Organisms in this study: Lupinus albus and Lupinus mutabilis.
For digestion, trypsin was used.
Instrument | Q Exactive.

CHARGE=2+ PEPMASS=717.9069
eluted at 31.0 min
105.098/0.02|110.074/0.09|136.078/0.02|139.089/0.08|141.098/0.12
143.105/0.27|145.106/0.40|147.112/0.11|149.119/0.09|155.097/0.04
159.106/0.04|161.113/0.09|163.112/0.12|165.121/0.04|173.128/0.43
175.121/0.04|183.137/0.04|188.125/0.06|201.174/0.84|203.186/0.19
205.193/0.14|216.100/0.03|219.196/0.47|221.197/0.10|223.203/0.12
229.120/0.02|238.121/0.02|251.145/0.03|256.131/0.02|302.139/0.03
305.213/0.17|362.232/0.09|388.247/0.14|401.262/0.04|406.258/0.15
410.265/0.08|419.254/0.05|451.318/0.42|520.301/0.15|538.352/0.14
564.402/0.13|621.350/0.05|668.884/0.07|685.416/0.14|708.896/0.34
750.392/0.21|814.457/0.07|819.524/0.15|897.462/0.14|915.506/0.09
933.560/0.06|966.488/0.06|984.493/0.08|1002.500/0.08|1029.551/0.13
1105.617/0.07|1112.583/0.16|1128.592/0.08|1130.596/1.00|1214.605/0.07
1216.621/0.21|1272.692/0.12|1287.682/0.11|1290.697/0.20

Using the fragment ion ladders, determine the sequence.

At charge 2+, a precursor m/z of 717.9069 gives a neutral mass of 1433.799 Da.

y series, C-terminal residue first, counted from water plus a proton (19.018):
y1 451.318: +432.300 = K(+304.21)
y2 538.352: +87.034 = S
y3 685.416: +147.064 = F
y4 814.457: +129.041 = E
y5 915.506: +101.049 = T
y6 1029.551: +114.045 = N
Whole peptide (MH+) minus the last y ion: 405.26 = T with the terminal +304.21

b series, read from the N-terminus, beginning at a proton (1.007):
b1 406.258: +405.251 = T with the terminal +304.21
b2 520.301: +114.043 = N
b3 621.350: +101.049 = T
b4 750.392: +129.042 = E
b5 897.462: +147.070 = F
b6 984.493: +87.031 = S
Last b ion to whole peptide (MH+, less water): 432.30 = K(+304.21)

The spectrum is assigned to (itraq8)-TNTEFSK(itraq8), calculated mass 1433.798 Da.

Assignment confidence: secure, 99%
Interpreted peaks:
- y(1), 451.32
- precursor-H2O²⁺, 708.90
- b(4), 750.39
- whole tag, 305.21
- b(2), 520.30
- b(1), 406.26
- y(2), 538.35
- b(5), 897.46
- y(3), 685.42
- y(6), 1029.55
- y(5), 915.51
- b(6), 984.49
- y(4), 814.46
- b(6)-H2O, 966.49
- b(3), 621.35